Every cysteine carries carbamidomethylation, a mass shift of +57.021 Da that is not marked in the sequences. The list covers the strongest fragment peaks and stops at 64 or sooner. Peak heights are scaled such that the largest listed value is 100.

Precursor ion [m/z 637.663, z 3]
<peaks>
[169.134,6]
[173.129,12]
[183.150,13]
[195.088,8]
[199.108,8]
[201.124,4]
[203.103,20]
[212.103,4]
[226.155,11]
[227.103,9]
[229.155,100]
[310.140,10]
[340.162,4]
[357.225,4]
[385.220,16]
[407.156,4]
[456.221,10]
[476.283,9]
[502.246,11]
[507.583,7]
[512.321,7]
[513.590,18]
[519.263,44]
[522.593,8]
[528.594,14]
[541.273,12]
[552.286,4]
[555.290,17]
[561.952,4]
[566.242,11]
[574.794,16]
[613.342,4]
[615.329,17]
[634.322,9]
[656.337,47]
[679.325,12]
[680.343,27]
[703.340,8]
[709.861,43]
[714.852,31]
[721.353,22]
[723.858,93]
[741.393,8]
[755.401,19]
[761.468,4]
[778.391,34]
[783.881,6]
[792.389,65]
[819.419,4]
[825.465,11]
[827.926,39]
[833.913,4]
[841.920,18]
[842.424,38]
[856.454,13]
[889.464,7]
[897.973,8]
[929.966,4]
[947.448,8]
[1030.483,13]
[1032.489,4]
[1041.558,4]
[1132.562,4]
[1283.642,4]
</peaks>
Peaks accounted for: 229.155 = y(2) | 385.220 = b(3) | 574.794 = b(10)(2+) | 680.343 = b(12)(2+) | 723.858 = b(13)(2+) | 792.389 = b(14)(2+) | 841.920 = b(15)(2+) | 714.852 = b(13)-18(2+) | 783.881 = b(14)-17(2+) | 357.225 = a(3) | 212.103 = internal-PN
Candidates: {"RLDSQYRASAPNSHVPL": 0.90}
Formula: C82H131N27O26 | Calculated monoisotopic mass: 1909.9759 Da | Backbone bonds with an ion: 6 of 16 | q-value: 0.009 | Species: Mus musculus | Precursor neutral mass: 1909.967 Da | Order not fixed by the main ion series: R1-D3, S4-A10, P11-N12, P16-L17

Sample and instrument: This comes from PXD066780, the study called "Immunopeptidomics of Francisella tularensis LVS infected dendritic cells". Was there a digestion step? No, the peptides were measured without protease treatment. Tandem mass spectra were obtained on Q Exactive.